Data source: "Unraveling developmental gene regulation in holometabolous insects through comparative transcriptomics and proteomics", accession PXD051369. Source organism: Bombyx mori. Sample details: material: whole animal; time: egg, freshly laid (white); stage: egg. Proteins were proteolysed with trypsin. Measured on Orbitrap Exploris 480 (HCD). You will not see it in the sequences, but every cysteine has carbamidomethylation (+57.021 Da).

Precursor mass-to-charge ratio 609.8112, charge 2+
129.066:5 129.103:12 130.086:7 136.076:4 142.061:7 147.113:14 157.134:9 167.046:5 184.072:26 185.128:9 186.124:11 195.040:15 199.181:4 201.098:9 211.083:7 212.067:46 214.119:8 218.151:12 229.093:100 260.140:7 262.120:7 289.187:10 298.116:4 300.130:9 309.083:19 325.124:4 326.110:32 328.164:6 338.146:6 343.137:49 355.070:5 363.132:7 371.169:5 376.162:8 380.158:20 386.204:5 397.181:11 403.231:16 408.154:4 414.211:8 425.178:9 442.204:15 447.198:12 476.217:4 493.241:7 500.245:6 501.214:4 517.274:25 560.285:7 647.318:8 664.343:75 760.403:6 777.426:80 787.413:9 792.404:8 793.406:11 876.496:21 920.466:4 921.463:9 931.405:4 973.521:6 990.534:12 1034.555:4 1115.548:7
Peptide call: NNNVIFNNAAK (fairly high, 90%)
Formula: C52H83N17O17
Precursor error: -6.1 ppm
Share of listed intensity explained: 72%
Backbone bonds with an ion: 9 of 10
Neutral mass: 1217.608 Da
Order taken from the database: none
Peak labels:
147.11 y1+
218.15 y2+
289.19 y3+
403.23 y4+
517.27 y5+
664.34 y6+
777.43 y7+
876.50 y8+
990.53 y9+
229.09 b2+
343.14 b3+
442.20 b4+
129.10 y1-H2O+
130.09 y1-NH3+
386.20 y4-NH3+
500.25 y5-NH3+
647.32 y6-NH3+
760.40 y7-NH3+
211.08 b2-H2O+
212.07 b2-NH3+
325.12 b3-H2O+
326.11 b3-NH3+
425.18 b4-NH3+
201.10 a2+
414.21 a4+
186.12 int(NV-CO)
214.12 int(NV)
262.12 int(FN)
300.13 int(NNA)
328.16 int(NNV)
371.17 int(NNAA)
376.16 int(FNN)
447.20 int(FNNA)